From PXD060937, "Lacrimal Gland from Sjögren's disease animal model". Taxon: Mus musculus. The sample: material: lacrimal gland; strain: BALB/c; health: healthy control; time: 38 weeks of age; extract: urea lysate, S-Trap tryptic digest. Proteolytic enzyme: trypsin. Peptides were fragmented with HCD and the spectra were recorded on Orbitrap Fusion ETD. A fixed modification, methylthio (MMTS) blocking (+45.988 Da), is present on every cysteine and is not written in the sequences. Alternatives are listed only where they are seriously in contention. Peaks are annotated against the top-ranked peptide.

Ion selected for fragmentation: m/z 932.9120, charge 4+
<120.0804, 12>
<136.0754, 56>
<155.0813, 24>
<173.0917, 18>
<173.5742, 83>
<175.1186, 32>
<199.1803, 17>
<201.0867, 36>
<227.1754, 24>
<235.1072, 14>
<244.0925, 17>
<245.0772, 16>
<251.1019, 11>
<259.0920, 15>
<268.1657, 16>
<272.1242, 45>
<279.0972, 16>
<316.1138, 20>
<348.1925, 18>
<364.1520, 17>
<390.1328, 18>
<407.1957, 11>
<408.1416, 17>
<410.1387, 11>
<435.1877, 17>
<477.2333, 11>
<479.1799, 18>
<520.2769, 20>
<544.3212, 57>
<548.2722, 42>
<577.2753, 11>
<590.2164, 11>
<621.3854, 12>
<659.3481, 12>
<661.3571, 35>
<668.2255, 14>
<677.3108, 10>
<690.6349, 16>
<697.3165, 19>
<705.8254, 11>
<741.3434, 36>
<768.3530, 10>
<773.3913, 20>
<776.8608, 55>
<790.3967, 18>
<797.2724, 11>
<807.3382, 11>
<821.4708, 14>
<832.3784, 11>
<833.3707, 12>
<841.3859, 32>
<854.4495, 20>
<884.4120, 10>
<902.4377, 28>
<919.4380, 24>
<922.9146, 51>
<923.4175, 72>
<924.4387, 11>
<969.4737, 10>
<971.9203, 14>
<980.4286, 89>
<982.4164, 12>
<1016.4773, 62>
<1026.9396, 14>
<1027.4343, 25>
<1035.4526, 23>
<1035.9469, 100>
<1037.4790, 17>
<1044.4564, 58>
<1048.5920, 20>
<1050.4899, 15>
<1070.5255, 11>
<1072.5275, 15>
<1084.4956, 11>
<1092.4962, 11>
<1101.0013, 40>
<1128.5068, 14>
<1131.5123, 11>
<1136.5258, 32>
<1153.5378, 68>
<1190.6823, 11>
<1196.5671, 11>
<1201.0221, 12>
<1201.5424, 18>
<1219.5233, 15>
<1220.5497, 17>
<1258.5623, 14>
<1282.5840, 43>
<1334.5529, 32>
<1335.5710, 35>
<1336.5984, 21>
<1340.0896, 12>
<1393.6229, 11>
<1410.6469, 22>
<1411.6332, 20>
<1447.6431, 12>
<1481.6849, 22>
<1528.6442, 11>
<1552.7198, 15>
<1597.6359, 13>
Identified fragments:
  175.1186 y1 +R
  544.3212 y4 +QQI
  659.3481 y5 +D
  773.3913 y6 +N
  902.4377 y7 +E
  1016.4773 y8 +N
  1153.5378 y9 +H
  577.2753 y9^2
  1282.5840 y10 +E
  1410.6469 y11 +Q
  705.8254 y11^2
  1481.6849 y12 +A
  741.3434 y12^2
  1552.7198 y13 +A
  776.8608 y13^2
  841.3859 y14^2 +E
  922.9146 y15^2 +Y
  980.4286 y16^2 +D
  1044.4564 y17^2 +Q
  1101.0013 y18^2 +I
  1136.5258 y19^2 +A
  1201.0221 y20^2 +E
  1258.5623 y21^2 +D
  1340.0896 y22^2 +Y
  201.0867 b2 +AE
  272.1242 b3 +A
  435.1877 b4 +Y
  548.2722 b5 +L
  661.3571 b6 +I
  790.3967 b7 +E
  919.4380 b8 +E
  1050.4899 b9 +M
  1528.6442 b13
  884.4120 y7-H2O
  1393.6229 y11-NH3
  697.3165 y11-NH3^2
  768.3530 y13-NH3^2
  832.3784 y14-H2O^2
  971.9203 y16-NH3^2
  1035.4526 y17-H2O^2
  1035.9469 y17-NH3^2
  1092.4962 y18-NH3^2
  173.0917 a2
  407.1957 a4
  520.2769 a5
  199.1803 internal LI-CO
  227.1754 internal LI
  235.1072 internal AY
  244.0925 internal QD
  245.0772 internal DE
  251.1019 internal YD-CO
  259.0920 internal EE
  279.0972 internal YD
  316.1138 internal DEA
  348.1925 internal AYL
  364.1520 internal EAY
  390.1328 internal EEM
  408.1416 internal YDE
  410.1387 internal MYD
  477.2333 internal EAYL
  479.1799 internal YDEA
  136.0754 immonium Y
  923.4175 y15^2 isotope
Candidate peptides:
#1 AEAYLIEEMYDEAIQDYEAAQEHNENDQQIR (prob. 99%)
Modified residues: none; Calculated mass: 3727.6220 Da; Precursor mass error: -0.8 ppm; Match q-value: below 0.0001; Species: Mus musculus; Order not shown by the fragments: A1-E2, Q28-I30